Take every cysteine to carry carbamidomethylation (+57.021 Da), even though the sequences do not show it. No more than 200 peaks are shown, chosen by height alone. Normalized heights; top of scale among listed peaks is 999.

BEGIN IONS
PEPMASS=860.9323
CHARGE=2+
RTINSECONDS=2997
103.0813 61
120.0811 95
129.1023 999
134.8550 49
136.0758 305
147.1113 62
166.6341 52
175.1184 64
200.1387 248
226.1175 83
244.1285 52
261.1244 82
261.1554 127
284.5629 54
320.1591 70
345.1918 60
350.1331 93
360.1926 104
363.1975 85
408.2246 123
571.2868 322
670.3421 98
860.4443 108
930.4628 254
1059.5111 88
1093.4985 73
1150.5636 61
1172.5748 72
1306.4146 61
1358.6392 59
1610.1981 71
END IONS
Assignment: AKYGELEPYVYFNK (firm, 99%)
Chemical formula: C83H117N17O23 | Monoisotopic mass: 1719.8508 Da | Explained intensity: 77% | Cleavages seen: 10 of 13 | Protein match: Sideroflexin-2 (SFXN2, Q96NB2) | Location: 307-320 | Organism: Homo sapiens | Residues the ladder does not order: A1-K2, G4-E5, P8-Y9
Fragment annotation: Imm-F = 120.0811, y1-H2O = 129.1023, Imm-Y = 136.0758, y1 = 147.1113, b2 = 200.1387, y2-NH3 = 244.1285, y2 = 261.1554, b3-H2O = 345.1918, YGE internal = 350.1331, b3 = 363.1975, y3 = 408.2246, y4 = 571.2868, y5 = 670.3421, y7 = 930.4628, y8 = 1059.5111, b10 = 1150.5636, y9 = 1172.5748, y11 = 1358.6392

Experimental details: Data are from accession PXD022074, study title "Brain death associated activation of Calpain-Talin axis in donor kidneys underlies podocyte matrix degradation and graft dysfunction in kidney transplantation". The sample was sourced from Homo sapiens. Sample details: run type: fraction series; material: kidney cortex biopsy, pooled; fraction: gel slice 17. Enzymatic digestion was performed using trypsin. The experiment used Q Exactive HF as its mass spectrometer.